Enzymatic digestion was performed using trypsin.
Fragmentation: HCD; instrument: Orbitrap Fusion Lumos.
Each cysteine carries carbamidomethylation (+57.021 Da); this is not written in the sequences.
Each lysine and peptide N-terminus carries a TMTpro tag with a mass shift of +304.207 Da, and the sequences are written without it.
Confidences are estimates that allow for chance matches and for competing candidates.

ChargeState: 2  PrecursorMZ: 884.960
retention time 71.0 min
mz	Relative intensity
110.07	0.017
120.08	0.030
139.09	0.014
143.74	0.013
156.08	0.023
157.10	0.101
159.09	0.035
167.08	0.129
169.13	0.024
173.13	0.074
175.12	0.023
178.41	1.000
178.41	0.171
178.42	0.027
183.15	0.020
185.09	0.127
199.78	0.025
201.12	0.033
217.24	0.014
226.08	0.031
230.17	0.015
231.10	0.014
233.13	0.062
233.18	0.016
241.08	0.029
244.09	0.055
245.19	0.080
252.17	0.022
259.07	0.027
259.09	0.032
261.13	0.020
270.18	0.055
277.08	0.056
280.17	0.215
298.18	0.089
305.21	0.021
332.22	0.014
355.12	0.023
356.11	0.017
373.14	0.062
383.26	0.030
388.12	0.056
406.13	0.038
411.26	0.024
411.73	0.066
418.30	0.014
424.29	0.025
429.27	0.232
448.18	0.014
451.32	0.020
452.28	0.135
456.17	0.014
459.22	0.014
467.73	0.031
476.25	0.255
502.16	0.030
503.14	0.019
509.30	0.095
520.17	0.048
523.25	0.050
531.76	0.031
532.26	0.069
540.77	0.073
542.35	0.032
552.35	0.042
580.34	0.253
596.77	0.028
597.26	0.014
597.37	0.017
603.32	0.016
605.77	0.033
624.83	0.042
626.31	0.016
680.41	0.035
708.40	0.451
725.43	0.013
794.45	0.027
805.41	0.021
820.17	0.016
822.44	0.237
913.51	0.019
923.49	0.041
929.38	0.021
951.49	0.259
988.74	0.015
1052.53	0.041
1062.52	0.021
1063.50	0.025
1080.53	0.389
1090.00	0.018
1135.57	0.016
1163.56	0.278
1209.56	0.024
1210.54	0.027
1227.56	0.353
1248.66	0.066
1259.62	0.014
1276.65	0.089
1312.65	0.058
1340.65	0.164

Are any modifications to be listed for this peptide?
Yes. Modification entry: oxidation on M8.

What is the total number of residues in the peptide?
The peptide is 13 residues long.

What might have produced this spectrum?
FGAQNEEM[Oxidation]LPSIL
Estimated probability: 0.99

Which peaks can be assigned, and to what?
imm(F) 120.08
y2 245.19
internal LPS-H2O 280.17
internal LPS 298.18
tag ion 305.21
y3 332.22
internal NEE-H2O 355.12
internal NEE 373.14
internal EEM[Oxidation]-H2O 388.12
internal EEM[Oxidation] 406.13
y4-H2O 411.26
a1 424.29
y4 429.27
b1 452.28
b2 509.30
internal NEEM[Oxidation] 520.17
y5 542.35
a3 552.35
b3 580.34
a4 680.41
b4 708.40
a5 794.45
b5-NH3 805.41
b5 822.44
a6 923.49
b6 951.49
a7 1052.53
b7-H2O 1062.52
b7-NH3 1063.50
b7 1080.53
b8-CH4SO 1163.56
b8-H2O 1209.56
b8-NH3 1210.54
b8 1227.56
b9-CH4SO 1276.65
a9 1312.65
b9 1340.65

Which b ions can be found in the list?
b1, b2, b3, b4, b5, b6, b7, b8 and b9.

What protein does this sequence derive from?
Coatomer subunit gamma-1 (COPG1, Q9Y678), residues 498 to 510.

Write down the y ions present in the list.
y2, y3, y4 and y5.